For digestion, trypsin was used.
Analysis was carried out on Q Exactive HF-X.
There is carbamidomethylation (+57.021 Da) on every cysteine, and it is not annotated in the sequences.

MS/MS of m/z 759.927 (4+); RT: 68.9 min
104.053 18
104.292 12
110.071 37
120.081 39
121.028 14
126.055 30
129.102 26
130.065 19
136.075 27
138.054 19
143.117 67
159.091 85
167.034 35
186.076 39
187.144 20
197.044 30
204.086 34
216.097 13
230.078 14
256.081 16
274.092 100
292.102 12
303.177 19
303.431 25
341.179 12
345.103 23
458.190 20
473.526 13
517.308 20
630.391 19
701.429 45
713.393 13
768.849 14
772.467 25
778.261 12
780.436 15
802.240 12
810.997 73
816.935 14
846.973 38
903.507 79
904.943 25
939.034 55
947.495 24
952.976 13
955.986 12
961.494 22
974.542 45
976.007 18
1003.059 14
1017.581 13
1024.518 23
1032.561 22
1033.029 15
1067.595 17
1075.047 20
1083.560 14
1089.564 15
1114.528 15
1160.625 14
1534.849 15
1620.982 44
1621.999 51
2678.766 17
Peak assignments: 104.053 M immonium, 110.071 H immonium, 120.081 F immonium, 159.091 W immonium, 303.177 y3, 517.308 y5, 630.391 y6, 701.429 y7, 713.393 b13++, 772.467 y8, 846.973 b16++, 903.507 y9, 939.034 b18++, 974.542 y10, 1067.595 b20++, 1160.625 y11
Candidate sequences:
* KISLKHDGNVVFSPLGLAWAMAALTLGAR 90%
Elemental formula: C139H226N38O36S | Calculated monoisotopic mass: 3035.6743 Da | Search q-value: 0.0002 | Neutral mass: 3035.679 Da | Stretches of unproven order: K1-S13, P14-G16, L17-A18, T25-L26, G27-R29